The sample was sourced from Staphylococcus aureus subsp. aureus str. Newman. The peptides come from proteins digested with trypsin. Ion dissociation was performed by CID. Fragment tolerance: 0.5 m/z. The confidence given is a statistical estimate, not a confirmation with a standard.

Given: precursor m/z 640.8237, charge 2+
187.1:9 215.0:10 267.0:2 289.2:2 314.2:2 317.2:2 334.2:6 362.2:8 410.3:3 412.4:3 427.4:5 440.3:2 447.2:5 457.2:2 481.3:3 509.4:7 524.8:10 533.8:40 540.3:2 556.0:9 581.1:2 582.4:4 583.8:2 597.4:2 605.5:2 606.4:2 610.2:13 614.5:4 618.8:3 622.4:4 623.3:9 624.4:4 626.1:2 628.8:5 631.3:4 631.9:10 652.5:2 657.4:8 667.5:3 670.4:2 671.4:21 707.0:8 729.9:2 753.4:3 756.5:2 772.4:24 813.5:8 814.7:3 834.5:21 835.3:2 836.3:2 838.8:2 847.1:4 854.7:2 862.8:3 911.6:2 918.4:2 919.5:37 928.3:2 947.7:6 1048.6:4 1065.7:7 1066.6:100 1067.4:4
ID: TIFFDTEIER(+10) (prob. 99%)
Modifications: a heavy SILAC label on R10
Calculated monoisotopic mass: 1279.6324 Da
Precursor error: +0.4 ppm
Cleavages seen: 6 of 9
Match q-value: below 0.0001
Protein match: Ribonucleoside-diphosphate reductase (nrdE, A0A0H3KF30)
Residues: 64-73
Organism: Staphylococcus aureus
Precursor neutral mass: 1279.633 Da
Fragment assignments:
ion	m/z
a2	187.1
b2	215.0
y2	314.2
a3	334.2
b3	362.2
y3-17	410.3
y3	427.4
a4	481.3
b4	509.4
y8-18^2	524.8
y8^2	533.8
b5-18	606.4
b5	624.4
precursor-18^2	631.9
y5	657.4
y6	772.4
y7	919.5
y8-18	1048.6
y8	1066.6
y8 13C	1067.4